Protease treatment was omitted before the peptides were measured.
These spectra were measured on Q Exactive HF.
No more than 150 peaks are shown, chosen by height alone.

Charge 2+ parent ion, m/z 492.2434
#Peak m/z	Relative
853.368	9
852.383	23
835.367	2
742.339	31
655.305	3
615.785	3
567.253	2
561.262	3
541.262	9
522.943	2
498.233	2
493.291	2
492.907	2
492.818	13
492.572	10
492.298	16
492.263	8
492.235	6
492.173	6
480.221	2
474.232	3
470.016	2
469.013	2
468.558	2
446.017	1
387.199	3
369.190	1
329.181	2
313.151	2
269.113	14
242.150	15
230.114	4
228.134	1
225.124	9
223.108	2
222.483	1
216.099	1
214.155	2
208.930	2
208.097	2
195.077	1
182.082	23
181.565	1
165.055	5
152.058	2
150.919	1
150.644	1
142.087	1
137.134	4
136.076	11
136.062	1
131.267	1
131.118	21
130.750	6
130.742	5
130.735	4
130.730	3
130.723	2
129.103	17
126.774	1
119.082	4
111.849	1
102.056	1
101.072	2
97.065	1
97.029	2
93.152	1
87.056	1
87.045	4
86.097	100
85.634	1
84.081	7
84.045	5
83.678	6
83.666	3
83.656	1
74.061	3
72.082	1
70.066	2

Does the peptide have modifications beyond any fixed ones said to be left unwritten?
No, there is none to report.

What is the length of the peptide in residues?
Number of residues: 9.

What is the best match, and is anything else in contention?
IQSNKGSSY - confident, 99%

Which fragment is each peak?
Imm-L/I at 86.097 | y7 at 742.339 | y8-18 at 852.383 | y1 at 182.082 | b2 at 242.150 | y2 at 269.113 | Imm-Y at 136.076 | b2-17 at 225.124 | y5 at 541.262 | y8-17 at 853.368 | Imm-K-17 at 84.081 | Imm-Q-17 at 84.045 | y6 at 655.305 | internal SNKG at 387.199 | Imm-Q at 101.072 | a2 at 214.155 | b3 at 329.181 | internal QS at 216.099 | Imm-N at 87.056

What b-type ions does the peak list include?
b2 and b3.

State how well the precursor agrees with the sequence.
The calculated m/z equals 492.2433; accordingly, the error equals +0.3 ppm.

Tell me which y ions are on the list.
y1, y2, y5, y6 and y7.